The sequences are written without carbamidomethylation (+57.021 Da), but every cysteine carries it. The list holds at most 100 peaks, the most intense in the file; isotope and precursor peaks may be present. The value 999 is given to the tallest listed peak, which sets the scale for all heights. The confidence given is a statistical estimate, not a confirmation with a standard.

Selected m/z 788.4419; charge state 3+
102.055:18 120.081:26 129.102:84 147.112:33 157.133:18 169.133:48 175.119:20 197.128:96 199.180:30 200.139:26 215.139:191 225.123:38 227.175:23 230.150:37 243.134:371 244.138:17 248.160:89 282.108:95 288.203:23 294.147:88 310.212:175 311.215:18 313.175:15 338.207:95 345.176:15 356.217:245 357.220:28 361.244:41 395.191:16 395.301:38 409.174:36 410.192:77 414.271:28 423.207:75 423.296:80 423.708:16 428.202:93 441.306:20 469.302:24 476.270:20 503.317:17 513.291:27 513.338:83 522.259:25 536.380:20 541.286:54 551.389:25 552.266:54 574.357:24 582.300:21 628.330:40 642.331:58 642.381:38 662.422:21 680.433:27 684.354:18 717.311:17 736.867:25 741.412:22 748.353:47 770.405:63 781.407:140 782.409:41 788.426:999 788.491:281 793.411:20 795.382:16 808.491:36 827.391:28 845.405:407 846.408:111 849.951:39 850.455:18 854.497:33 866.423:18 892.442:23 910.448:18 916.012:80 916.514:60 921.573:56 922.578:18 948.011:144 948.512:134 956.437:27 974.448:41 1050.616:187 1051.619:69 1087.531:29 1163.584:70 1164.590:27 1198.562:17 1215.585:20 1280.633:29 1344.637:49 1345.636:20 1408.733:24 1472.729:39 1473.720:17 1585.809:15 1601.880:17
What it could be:
#1 ELLLPVLIKEQLEPPEIDM(ox)K | 99%
Modified residues: oxidation on M19
Explained intensity: 56%
Bonds covered: 16 of 19
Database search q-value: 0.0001
Species: Homo sapiens
Precursor neutral mass: 2362.304 Da
Residues the ladder does not order: E1-L2, P5-V6, P15-E16
Peak assignments:
  147.11 y1
  294.15 y2
  409.17 y3
  522.26 y4
  748.35 y6
  845.41 y7
  423.21 y7++
  974.45 y8
  1087.53 y9
  1215.59 y10
  1344.64 y11
  1472.73 y12
  736.87 y12++
  1585.81 y13
  793.41 y13++
  849.95 y14++
  948.01 y16++
  243.13 b2
  356.22 b3
  469.30 b4
  808.49 b14++
  129.10 y1-H2O
  230.15 y2-CH4SO
  345.18 y3-CH4SO
  684.35 y6-CH4SO
  781.41 y7-CH4SO
  827.39 y7-H2O
  910.45 y8-CH4SO
  956.44 y8-H2O
  1198.56 y10-NH3
  1280.63 y11-CH4SO
  1408.73 y12-CH4SO
  916.01 y16-CH4SO++
  225.12 b2-H2O
  338.21 b3-H2O
  102.06 a1
  215.14 a2
  441.31 a4
  169.13 internal-PV-CO
  197.13 internal-PV
  199.18 internal-LL-CO
  227.18 internal-LL
  310.21 internal-LPV
  423.30 internal-LLPV
  551.39 internal-PVLIK
  552.27 internal-PPEID
  680.43 internal-PVLIKE
  244.14 b2 13C
  311.22 internal-LPV 13C
  357.22 b3 13C
  423.71 y7++ 13C
  782.41 y7-CH4SO 13C
  846.41 y7 13C
  850.46 y14++ 13C
  916.51 y16-CH4SO++ 13C
  948.51 y16++ 13C
  1345.64 y11 13C
  1473.72 y12 13C

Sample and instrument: The sample was obtained from Homo sapiens. Sample details: material: right atrium biopsy; clinical group: mitral valve regurgitation; fraction: 2. Enzymatic digestion was performed using trypsin. MS/MS on Q Exactive, fragmentation by HCD.